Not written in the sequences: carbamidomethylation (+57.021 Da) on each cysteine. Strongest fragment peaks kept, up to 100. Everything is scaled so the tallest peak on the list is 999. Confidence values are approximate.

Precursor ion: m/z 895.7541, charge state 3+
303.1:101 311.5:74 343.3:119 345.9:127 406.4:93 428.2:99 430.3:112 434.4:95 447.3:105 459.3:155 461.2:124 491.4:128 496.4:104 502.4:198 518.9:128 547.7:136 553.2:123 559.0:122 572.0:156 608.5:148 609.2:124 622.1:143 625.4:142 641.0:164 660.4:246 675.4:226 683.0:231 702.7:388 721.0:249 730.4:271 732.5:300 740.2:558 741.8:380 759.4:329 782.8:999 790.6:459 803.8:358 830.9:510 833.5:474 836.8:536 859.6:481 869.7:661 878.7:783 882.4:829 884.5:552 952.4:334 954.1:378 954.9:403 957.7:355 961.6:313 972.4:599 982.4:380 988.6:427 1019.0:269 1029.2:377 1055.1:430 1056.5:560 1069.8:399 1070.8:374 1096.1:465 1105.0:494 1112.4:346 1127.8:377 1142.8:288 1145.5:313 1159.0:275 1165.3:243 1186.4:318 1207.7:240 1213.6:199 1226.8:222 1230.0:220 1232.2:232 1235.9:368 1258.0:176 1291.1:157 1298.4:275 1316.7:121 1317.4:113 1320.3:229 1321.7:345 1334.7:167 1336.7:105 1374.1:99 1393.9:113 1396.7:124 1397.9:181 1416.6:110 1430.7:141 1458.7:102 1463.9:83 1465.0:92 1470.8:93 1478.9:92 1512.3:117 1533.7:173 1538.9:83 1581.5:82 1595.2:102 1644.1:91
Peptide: GLLQDNMANSYNGGDFEDGLLNLSK
Probability correct: 90%
Modified residues: none
Elemental formula: C114H177N31O42S
Calculated monoisotopic mass: 2684.2388 Da
Matched intensity: 14%
Backbone bonds with an ion: 9 of 24
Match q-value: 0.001
Protein's organism: Staphylococcus aureus
Precursor neutral mass: 2684.240 Da
Order not fixed by the main ion series: G1-L2, L3-M7, A8-Y11, G13-F16, D18-L20, N22-L23, S24-K25
Fragment matches:
1056.5 b20(2+)
740.2 y14(2+)
859.6 y8
988.6 y9
957.7 y18(2+)
1321.7 b12
1207.7 b11
683.0 y13(2+)
1226.8 b23(2+)
1258.0 y23(2+)
461.2 y4
430.3 y8(2+)

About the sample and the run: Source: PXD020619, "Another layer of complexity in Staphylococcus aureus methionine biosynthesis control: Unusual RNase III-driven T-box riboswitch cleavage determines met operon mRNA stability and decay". The sample was sourced from Staphylococcus aureus subsp. aureus str. Newman. Sample conditions: strain: Newman; material: cells; medium: chemically defined medium without methionine; treatment: methionine addition after methionine deprivation; dose: 10 mM methionine. The proteins were cleaved with trypsin. Fragment m/z values are accurate only to about 0.5.